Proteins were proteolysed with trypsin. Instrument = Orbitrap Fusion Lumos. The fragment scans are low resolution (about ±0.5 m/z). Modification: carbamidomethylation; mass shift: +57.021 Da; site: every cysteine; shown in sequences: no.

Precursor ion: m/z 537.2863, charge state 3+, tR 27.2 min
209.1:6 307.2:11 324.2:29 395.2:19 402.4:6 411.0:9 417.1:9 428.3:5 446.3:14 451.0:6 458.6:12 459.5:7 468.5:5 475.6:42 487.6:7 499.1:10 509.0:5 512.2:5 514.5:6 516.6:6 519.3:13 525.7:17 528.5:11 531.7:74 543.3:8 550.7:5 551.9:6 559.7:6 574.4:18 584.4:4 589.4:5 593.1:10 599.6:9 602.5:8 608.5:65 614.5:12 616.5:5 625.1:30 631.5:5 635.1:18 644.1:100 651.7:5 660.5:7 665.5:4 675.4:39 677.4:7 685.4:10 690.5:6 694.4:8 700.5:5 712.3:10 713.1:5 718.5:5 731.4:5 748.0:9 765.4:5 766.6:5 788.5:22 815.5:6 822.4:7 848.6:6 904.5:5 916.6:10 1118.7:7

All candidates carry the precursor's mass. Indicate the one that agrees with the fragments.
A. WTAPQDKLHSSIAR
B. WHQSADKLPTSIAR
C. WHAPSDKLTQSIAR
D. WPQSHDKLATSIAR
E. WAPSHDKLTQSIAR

Choose C, WHAPSDKLTQSIAR.

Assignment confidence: 99%
Peak identities: 446.3 (y4); 574.4 (y5); 675.4 (y6); 788.5 (y7); 916.6 (y8); 458.6 (y8^2); 1118.7 (y10); 608.5 (y11^2); 644.1 (y12^2); 712.3 (y13^2); 475.6 (y13^3); 324.2 (b2); 395.2 (b3); 694.4 (b6); 822.4 (b7); 468.5 (b8^2); 718.5 (b13^2); 428.3 (y4-18); 599.6 (y11-18^2); 635.1 (y12-18^2); 531.7 (parent-18^3)